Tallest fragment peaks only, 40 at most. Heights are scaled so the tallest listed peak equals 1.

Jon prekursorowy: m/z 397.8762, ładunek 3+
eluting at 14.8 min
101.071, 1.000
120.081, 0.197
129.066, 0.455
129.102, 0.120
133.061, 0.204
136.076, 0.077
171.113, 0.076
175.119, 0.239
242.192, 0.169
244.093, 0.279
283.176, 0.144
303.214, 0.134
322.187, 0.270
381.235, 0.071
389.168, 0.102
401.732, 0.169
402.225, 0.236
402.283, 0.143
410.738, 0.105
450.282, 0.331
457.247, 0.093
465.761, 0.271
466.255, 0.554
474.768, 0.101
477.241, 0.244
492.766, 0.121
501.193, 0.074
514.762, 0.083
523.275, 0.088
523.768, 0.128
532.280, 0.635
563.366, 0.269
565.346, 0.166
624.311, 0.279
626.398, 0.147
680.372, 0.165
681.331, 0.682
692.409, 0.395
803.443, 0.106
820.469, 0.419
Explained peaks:
y1	175.119
y2	322.187
y3	450.282
y4	563.366
y5	692.409
y6	820.469
y6 2+	410.738
y7 2+	474.768
y8 2+	532.280
b2	129.066
b3	244.093
y6-NH3	803.443
y6-H2O 2+	401.732
y6-NH3 2+	402.225
y7-H2O 2+	465.761
y7-NH3 2+	466.255
y8-H2O 2+	523.275
y8-NH3 2+	523.768
a2	101.071
int. DQQE	501.193
immonium F	120.081
Assignment: GADQQEIKFR [99%]
Mods: none; Calculated mass: 1190.6044 Da; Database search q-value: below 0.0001; From protein: Beta-galactosidase (Amuc_1686, B2UM60); Taxon: Akkermansia muciniphila; Precursor neutral mass: 1190.607 Da; Stretches of unproven order: G1-A2
Likely co-fragmented peptide: RKLLDYVKR (3+, m/z 397.59): y2 303.214, y3 402.283, y4 565.346, b5 626.398, y5 680.372

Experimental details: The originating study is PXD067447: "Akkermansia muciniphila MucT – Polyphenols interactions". Taxon: Akkermansia muciniphila ATCC BAA-835. Experimental condition: strain: MucT (ATCC BAA-835); material: cells; medium: basal medium; treatment: vehicle control; time: 12 h. Proteins were proteolysed with trypsin. Note that the data were acquired on Orbitrap Exploris 480 with HCD fragmentation.